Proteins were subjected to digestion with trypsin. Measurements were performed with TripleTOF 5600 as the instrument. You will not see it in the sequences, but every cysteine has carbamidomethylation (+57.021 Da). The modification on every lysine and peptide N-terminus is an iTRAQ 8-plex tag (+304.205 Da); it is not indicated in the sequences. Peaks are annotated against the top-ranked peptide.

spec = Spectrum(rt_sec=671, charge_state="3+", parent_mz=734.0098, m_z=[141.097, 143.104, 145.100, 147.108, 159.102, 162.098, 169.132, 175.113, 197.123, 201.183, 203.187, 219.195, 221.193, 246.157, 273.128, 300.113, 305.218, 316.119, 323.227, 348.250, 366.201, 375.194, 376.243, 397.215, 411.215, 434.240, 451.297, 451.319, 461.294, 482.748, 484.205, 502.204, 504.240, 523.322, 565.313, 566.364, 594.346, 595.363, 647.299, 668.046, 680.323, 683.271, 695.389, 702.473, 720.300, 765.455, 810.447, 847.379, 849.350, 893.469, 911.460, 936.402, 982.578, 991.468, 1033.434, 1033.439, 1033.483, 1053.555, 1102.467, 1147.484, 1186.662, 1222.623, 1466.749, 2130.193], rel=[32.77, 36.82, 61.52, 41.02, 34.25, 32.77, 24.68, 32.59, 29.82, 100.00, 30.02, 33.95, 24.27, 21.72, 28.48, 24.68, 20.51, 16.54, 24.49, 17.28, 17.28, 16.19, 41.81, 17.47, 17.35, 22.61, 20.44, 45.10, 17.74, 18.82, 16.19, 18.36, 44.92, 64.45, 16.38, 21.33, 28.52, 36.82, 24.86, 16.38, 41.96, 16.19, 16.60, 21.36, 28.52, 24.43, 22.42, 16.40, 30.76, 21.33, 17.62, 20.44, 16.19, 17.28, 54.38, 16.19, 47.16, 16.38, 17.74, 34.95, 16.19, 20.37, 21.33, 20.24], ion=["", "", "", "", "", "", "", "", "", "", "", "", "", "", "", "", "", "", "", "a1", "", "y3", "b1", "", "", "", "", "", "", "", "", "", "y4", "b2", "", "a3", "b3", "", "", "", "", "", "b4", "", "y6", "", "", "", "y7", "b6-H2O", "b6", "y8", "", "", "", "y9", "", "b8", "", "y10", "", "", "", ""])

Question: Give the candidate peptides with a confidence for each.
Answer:
#1 AFATDTAANPSETDEAER, 0.99

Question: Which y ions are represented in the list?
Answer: y3, y4, y6, y7, y8, y9 and y10.